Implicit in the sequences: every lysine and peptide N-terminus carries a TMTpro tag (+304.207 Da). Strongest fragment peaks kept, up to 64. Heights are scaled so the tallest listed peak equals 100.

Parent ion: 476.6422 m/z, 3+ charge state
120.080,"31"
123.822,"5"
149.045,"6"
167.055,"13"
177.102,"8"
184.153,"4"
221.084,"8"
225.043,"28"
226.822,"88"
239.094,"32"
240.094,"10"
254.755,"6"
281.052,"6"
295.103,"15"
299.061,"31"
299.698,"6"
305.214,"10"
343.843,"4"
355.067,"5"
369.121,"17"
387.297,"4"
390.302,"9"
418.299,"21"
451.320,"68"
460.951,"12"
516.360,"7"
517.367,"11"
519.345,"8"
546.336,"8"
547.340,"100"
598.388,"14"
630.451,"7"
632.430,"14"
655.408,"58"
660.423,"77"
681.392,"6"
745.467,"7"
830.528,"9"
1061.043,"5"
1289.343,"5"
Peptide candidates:
* IELIGFK, very high
Molecular formula: C56[13C]14H116N10[15N]4O16
Error: +0.2 ppm
Share of listed intensity explained: 54%
Protein match: Chromosome partition protein Smc (smc, Q6MNS9)
Observed mass: 1426.905 Da
Peak labels:
547.340: b2
660.423: b3
451.320: y1
655.408: y3
120.080: immonium F
418.299: b1
598.388: y2
632.430: a3
305.214: intact tag
390.302: a1
830.528: b5
519.345: a2
299.698: y2++

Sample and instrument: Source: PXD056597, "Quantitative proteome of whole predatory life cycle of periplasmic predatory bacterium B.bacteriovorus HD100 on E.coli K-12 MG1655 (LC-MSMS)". Sample species: Bdellovibrio bacteriovorus HD100. Sample conditions: strain: HD100 and K-12 MG1655; material: cell pellet; genotype: wild type; medium: Ca/HEPES buffer. The protease here was trypsin. Recorded on Orbitrap Fusion Lumos.